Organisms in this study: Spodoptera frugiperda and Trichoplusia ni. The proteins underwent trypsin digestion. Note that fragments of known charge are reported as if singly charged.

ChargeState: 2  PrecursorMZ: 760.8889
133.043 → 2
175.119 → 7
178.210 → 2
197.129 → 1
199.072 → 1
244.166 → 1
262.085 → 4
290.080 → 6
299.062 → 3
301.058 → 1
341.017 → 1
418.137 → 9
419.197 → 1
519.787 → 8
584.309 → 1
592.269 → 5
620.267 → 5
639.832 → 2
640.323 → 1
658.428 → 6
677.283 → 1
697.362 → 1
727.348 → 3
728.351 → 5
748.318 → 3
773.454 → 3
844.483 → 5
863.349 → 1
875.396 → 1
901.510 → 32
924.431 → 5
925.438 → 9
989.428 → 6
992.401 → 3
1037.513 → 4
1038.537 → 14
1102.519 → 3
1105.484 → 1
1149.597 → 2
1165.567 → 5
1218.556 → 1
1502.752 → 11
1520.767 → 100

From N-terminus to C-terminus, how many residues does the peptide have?
13 residues long.

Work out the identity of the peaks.
175.119: y1
197.129: a2
519.787: y9^2+
584.309: y10^2+
592.269: a5
620.267: b5
639.832: y11-18^2+
640.323: y11-17^2+
658.428: y5
677.283: b6
748.318: b7
773.454: y6
844.483: y7
863.349: b8
901.510: y8
992.401: b9
1105.484: b10
1149.597: y10-18
1218.556: b11
1520.767: precursor

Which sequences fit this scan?
[Gln->pyro-Glu]-QLEEHGADELLKR - very high, 99%

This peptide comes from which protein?
Arp2/3 complex 34 kDa subunit (SFRICE_000980, A0A2H1WTD6, Spodoptera frugiperda), residues 66 to 78 (other genes whose proteins hold it: 3).

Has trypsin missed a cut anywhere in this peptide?
1 in total, after K12.

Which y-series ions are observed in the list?
y1, y5, y6, y7, y8, y9 and y10.